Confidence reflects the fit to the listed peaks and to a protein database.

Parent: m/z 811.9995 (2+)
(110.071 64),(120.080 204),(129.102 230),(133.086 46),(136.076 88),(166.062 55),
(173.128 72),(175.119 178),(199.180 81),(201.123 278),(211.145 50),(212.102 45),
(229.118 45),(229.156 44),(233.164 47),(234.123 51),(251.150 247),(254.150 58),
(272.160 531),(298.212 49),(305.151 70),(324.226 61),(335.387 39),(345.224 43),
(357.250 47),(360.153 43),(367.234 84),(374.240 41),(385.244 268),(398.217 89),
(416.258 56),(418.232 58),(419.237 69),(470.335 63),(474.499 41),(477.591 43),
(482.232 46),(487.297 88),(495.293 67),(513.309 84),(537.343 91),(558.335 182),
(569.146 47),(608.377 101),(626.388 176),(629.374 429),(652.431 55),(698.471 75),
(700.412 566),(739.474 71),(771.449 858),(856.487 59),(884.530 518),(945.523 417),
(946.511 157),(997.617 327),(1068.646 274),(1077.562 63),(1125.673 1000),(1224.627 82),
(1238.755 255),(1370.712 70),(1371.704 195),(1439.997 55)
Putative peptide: SLALLGALLAAAAAAAVR
Confidence: high, 99%
Alternative assignments: none close
Mods: none | Formula: C73H131N21O20 | Monoisotopic mass: 1621.9879 Da | Mass error: -2.1 ppm | Matched intensity: 66% | Backbone bonds with an ion: 15 of 17 | Protein match: Selenoprotein N (SELENON, Q9NZV5) | Location: 30-47 | Taxon: Homo sapiens | Observed mass: 1621.984 Da | Residues whose order the peaks leave open: S1-L2, A16-V17
Peak labels: y1+ (175.12); y3+ (345.22); y4+ (416.26); y5+ (487.30); y6+ (558.34); y7+ (629.37); y8+ (700.41); y9+ (771.45); y10+ (884.53); y11+ (997.62); y12+ (1068.65); y13+ (1125.67); y14+ (1238.76); b2+ (201.12); b3+ (272.16); b4+ (385.24); b7+ (626.39); b8+ (739.47); b3-H2O+ (254.15); b4-H2O+ (367.23); b6-H2O+ (537.34); b7-H2O+ (608.38); a2+ (173.13); a4+ (357.25); int(LAL) (298.21)

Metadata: The analysed material came from Homo sapiens. The protein sample was treated with trypsin for digestion. Spectra were acquired by HCD fragmentation.